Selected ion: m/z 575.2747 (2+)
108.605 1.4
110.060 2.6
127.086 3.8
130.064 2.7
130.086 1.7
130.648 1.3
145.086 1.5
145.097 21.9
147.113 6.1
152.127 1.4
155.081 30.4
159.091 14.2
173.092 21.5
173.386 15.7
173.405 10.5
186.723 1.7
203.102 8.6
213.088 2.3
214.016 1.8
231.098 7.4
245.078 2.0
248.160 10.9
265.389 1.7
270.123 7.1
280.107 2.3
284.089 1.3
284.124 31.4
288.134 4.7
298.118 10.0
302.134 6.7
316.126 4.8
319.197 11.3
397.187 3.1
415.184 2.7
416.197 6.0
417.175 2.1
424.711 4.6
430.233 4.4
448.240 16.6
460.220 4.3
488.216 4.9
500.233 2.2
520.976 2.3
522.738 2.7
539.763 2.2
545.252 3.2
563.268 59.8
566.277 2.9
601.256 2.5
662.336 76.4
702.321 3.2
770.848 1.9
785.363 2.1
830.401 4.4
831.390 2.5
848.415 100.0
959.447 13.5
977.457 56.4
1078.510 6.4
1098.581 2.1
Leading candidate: ATEWVDEATK
Chance of being right: 99%
Modifications: none; Chemical formula: C50H76N12O19; Monoisotopic mass: 1148.5350 Da; Source protein: Holin-X, holin superfamily III (FEAC_18180, A0A0D8FTK7); Residues: 18-27; Protein's organism: Ferrimicrobium acidiphilum; Neutral mass: 1148.535 Da; Residues whose order the peaks leave open: none
Labelled peaks: [(130.086, "y1-NH3+"), (145.097, "a2+"), (147.113, "y1+"), (155.081, "b2-H2O+"), (159.091, "immonium W"), (173.092, "b2+"), (203.102, "internal TE-CO"), (213.088, "internal TE-H2O"), (231.098, "internal TE"), (245.078, "internal DE"), (248.160, "y2+"), (284.124, "b3-H2O+"), (288.134, "internal EW-CO"), (298.118, "internal EW-H2O"), (302.134, "b3+"), (316.126, "internal EW"), (319.197, "y3+"), (415.184, "internal VDEA"), (416.197, "y7-NH3++"), (417.175, "internal TEW"), (424.711, "y7++"), (430.233, "y4-H2O+"), (448.240, "y4+"), (460.220, "a4+"), (488.216, "b4+"), (545.252, "y5-H2O+"), (563.268, "y5+"), (662.336, "y6+"), (830.401, "y7-H2O+"), (831.390, "y7-NH3+"), (848.415, "y7+"), (959.447, "y8-H2O+"), (977.457, "y8+"), (1078.510, "y9+")]

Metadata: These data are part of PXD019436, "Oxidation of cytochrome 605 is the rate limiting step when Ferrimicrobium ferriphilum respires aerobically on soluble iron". Sample source (organism): Ferrimicrobium acidiphilum DSM 19497. Experimental condition: run type: fraction series; strain: DSM 19497; material: cells; fraction: basic reverse phase fraction 04. Proteins were subjected to digestion with trypsin. Tandem mass spectra were obtained on Orbitrap Fusion by means of HCD fragmentation.